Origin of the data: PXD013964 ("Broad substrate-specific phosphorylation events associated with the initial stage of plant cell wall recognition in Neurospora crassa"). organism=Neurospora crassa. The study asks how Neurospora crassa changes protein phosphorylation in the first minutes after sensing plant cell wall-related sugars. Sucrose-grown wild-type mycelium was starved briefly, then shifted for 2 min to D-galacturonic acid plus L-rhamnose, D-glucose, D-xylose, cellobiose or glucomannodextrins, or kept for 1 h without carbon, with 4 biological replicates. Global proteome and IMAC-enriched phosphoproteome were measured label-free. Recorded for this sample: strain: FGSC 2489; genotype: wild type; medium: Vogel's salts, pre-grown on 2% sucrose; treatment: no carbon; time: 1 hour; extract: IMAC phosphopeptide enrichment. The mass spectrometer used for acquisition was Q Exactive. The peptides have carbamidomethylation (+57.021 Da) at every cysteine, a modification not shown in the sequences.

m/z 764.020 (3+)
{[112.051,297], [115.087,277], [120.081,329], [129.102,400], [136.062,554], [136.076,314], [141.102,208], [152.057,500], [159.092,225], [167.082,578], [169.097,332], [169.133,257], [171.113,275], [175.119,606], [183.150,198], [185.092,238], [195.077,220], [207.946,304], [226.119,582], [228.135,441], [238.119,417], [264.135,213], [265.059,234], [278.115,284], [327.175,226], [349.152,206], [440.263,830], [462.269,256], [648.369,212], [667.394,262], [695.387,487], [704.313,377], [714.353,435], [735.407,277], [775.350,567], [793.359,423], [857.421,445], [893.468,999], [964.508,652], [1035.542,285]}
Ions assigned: -
Top candidate: no reliable match